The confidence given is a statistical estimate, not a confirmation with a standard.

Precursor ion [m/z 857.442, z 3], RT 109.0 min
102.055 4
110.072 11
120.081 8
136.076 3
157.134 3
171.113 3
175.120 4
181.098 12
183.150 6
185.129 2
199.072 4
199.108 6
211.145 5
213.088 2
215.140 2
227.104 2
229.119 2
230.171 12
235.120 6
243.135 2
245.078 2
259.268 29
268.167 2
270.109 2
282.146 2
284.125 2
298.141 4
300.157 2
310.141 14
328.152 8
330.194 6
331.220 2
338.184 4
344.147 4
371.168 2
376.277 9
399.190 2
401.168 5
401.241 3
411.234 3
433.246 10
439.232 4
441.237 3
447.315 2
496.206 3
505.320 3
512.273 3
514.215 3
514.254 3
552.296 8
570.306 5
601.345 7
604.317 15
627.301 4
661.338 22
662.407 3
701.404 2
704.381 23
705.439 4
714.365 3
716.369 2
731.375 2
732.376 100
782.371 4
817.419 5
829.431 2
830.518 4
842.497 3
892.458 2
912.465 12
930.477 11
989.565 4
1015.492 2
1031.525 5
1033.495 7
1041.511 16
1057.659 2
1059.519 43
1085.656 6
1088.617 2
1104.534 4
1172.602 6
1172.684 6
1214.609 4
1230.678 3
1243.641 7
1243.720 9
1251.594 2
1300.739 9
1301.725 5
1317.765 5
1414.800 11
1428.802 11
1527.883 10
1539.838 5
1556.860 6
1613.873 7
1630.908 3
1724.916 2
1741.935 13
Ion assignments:
* 102.055 = imm E
* 110.072 = imm H
* 120.081 = imm F
* 157.134 = internal-LA-CO
* 171.113 = internal-LG
* 181.098 = internal-PT-H2O
* 183.150 = internal-PL-CO
* 185.129 = internal-LA
* 199.108 = internal-PT
* 211.145 = internal-PL
* 215.140 = internal-IT
* 229.119 = internal-ID
* 230.171 = intact tag
* 235.120 = internal-HP
* 243.135 = internal-EL
* 268.167 = internal-PLG
* 300.157 = internal-AID
* 310.141 = internal-PTE-H2O
* 328.152 = internal-PTE
* 331.220 = b1
* 338.184 = internal-SLH
* 344.147 = internal-IDD
* 399.190 = internal-APTE
* 433.246 = y4
* 439.232 = internal-TSLH
* 441.237 = internal-PTEL
* 512.273 = internal-PTELA
* 570.306 = y5
* 604.317 = b4
* 661.338 = b5
* 704.381 = a6
* 714.365 = b6-H2O
* 732.376 = b6
* 829.431 = b7
* 912.465 = b8-H2O
* 930.477 = b8
* 1031.525 = a9
* 1059.519 = b9
* 1172.602 = b10
* 1214.609 = y11
* 1243.641 = b11
Candidates, best first: {"(+229.16)-TTGN(+0.98)GAPTELAIDDITSLHPLGF": 0.55}

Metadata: Species sampled: Bacillus subtilis PY79. Conditions of this sample: strain: PY79; material: mature spores; extract: high pH reversed-phase peptide fraction; fraction: 3. Protease used: trypsin. Instrument = Orbitrap Fusion.